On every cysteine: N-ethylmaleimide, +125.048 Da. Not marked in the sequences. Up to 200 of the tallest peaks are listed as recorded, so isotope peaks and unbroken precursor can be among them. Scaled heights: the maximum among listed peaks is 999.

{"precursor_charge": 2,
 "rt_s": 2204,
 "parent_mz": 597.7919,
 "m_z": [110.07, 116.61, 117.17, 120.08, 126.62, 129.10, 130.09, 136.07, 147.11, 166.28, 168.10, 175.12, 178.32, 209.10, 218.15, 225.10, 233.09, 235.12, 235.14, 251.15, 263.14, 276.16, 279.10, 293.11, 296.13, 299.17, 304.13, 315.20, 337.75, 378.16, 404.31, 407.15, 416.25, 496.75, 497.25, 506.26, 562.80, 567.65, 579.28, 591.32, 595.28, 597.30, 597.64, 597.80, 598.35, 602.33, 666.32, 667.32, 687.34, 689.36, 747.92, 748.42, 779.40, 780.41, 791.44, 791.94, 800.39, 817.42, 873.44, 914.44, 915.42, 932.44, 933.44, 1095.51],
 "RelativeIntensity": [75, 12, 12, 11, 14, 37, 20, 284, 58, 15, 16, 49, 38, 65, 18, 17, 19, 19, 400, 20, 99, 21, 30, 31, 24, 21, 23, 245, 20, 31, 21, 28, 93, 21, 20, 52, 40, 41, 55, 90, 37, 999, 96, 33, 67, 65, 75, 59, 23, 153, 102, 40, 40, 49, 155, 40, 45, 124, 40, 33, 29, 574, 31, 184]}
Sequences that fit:
#1 VYDQSWTPAK [0.99]
Calculated mass: 1193.5717 Da
Precursor mass error: -2.0 ppm
Backbone bonds with an ion: 9 of 9
Measured neutral mass: 1193.569 Da
Residues the ladder does not order: none
Peak annotations:
- y(1)-H2O+, 129.10
- y(1)-NH3+, 130.09
- Imm-Y, 136.07
- y(1)+, 147.11
- y(2)+, 218.15
- a(2)+, 235.14
- b(2)+, 263.14
- internal YD, 279.10
- y(3)+, 315.20
- b(3)+, 378.16
- internal YDQ, 407.15
- y(4)+, 416.25
- y(5)+, 602.33
- y(6)+, 689.36
- y(7)-NH3+, 800.39
- y(7)+, 817.42
- y(8)-H2O+, 914.44
- y(8)-NH3+, 915.42
- y(8)+, 932.44
- y(8)+ isotope, 933.44
- y(9)+, 1095.51

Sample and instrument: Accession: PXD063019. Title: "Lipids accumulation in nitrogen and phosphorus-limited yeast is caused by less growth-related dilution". Organisms in this study: Yarrowia lipolytica and Rhodotorula toruloides. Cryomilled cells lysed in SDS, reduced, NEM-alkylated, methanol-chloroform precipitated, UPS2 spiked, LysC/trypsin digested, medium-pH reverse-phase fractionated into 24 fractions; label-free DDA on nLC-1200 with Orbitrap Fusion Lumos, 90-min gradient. Sample details: strain: IFO0880; material: cells; method: label-free data-dependent acquisition, Orbitrap Fusion Lumos. Protein cleavage by trypsin. Method used for fragmentation: HCD.